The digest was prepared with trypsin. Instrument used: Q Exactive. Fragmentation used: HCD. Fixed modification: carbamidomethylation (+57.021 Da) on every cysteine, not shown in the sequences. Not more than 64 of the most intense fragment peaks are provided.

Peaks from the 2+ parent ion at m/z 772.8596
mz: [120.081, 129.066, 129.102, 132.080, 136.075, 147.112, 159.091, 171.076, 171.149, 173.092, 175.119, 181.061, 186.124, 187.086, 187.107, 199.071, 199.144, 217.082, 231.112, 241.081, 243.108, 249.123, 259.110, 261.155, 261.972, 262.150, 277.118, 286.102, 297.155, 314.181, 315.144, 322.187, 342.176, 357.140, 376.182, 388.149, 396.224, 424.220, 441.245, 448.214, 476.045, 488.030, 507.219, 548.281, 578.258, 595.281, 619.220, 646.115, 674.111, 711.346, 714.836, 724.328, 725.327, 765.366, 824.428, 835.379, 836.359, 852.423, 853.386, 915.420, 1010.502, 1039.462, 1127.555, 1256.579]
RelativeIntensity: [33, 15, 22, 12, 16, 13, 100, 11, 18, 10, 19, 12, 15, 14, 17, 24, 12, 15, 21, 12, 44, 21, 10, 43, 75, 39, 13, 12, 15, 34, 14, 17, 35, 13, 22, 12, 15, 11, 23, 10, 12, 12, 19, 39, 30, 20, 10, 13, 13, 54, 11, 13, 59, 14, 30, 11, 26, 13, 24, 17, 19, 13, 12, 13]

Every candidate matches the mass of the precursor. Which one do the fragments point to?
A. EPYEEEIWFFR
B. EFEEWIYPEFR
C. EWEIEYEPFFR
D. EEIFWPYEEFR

Option: B; peptide: EFEEWIYPEFR.

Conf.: almost certain
What each peak is: y1 +R at 175.12, y2 +F at 322.19, y4 +PE at 548.28, y5 +Y at 711.35, y6 +I at 824.43, y7 +W at 1010.50, b2 +EF at 277.12, b2-18 at 259.11, b3-18 at 388.15, a2 at 249.12, imm F at 120.08, imm Y at 136.08, imm W at 159.09